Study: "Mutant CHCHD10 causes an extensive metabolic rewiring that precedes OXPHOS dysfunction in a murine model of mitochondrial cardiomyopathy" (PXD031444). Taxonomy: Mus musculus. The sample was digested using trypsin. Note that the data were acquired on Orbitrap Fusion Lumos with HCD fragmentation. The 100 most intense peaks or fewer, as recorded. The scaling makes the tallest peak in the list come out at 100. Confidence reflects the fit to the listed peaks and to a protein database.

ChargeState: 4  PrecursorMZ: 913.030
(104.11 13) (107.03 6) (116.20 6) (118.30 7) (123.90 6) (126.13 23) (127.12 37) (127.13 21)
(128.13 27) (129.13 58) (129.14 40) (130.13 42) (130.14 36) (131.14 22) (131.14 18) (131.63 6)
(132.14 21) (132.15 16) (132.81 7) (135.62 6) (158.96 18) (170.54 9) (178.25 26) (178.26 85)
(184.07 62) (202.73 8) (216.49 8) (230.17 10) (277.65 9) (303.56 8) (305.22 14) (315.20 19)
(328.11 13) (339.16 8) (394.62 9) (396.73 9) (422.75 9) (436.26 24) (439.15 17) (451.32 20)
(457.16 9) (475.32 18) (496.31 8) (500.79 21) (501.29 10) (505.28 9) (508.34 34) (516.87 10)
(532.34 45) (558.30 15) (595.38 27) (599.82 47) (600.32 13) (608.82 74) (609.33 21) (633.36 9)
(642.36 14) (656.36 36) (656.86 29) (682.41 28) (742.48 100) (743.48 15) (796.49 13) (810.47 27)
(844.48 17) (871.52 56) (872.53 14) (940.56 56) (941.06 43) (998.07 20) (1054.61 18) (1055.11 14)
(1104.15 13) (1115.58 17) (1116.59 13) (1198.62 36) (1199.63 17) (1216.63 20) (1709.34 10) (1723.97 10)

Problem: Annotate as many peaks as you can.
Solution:
  126.13 reporter
  127.12 reporter
  127.13 reporter
  128.13 reporter
  129.13 reporter
  129.14 reporter
  130.13 reporter
  130.14 reporter
  131.14 reporter
  131.14 reporter
  132.14 reporter
  132.15 reporter
  305.22 whole tag
  396.73 y5-18^2
  451.32 y1
  475.32 b2
  508.34 y2
  532.34 b3
  595.38 y3
  682.41 y4
  742.48 b5
  743.48 b5 M+1
  810.47 y5
  844.48 int(PNK(+304.21)AE)
  871.52 b6
  872.53 b6 M+1
  940.56 y12^2
  941.06 y12^2 M+1
  998.07 y13^2
  1054.61 y14^2
  1055.11 y14^2 M+1
  1104.15 y15^2
  1115.58 b8
  1116.59 b8 M+1
  1198.62 b9-18
  1199.63 b9-18 M+1
  1216.63 b9

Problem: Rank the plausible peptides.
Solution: (+304.21)-GLGPIEEDTILVIDPNK(+304.21)AEILQSSGK(+304.21) (99%)

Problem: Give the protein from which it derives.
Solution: Peptidyl-glycine alpha-amidating monooxygenase (Pam, P97467), residues 553 to 578.